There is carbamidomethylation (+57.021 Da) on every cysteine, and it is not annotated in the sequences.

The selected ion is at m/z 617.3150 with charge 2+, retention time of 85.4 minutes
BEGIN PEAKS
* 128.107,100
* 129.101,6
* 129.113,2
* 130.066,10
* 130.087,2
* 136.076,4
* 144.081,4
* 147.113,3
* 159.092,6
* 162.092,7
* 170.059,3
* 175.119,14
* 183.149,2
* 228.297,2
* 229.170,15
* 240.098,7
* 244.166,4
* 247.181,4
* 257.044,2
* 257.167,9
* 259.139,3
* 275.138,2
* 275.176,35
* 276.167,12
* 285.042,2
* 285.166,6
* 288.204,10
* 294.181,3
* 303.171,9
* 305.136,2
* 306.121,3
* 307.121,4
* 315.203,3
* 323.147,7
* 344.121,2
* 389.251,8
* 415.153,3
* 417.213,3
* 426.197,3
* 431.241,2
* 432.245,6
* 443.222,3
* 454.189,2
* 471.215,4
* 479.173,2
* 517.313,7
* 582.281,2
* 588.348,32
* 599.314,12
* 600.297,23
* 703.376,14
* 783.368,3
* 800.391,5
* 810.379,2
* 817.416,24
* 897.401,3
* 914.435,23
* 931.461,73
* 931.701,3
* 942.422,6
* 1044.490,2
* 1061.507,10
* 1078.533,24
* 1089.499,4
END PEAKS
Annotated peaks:
y1 +R: 175.119
y2 +T: 276.167
y3 +I: 389.251
y4 +Q: 517.313
y5 +A: 588.348
y6 +D: 703.376
y7 +N: 817.416
y8 +N: 931.461
y9 +F: 1078.533
b2 +(ac)-IF: 303.171
b3 +N: 417.213
y2-NH3: 259.139
y7-NH3: 800.391
y8-NH3: 914.435
y9-NH3: 1061.507
a1: 128.107
a2: 275.176
internal NND: 344.121
imm R: 129.113
Match: (ac)-IFNNDAQITR - 0.85; alternatively anything else - 0.15
Chemical formula: C53H84N16O18 | Theoretical neutral mass: 1232.6150 Da | Mass error: +0.4 ppm | Share of listed intensity explained: 65% | Bonds covered: 9 of 9 | Observed mass: 1232.615 Da | Order not shown by the fragments: none

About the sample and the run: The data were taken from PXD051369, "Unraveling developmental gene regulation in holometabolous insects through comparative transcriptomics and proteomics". Species: Bombyx mori. Conditions of this sample: material: whole animal; time: pupa, day 3 post-pupation; stage: pupa. Peptides were generated by digestion with trypsin. Fragmentation by HCD; spectra measured on Orbitrap Exploris 480.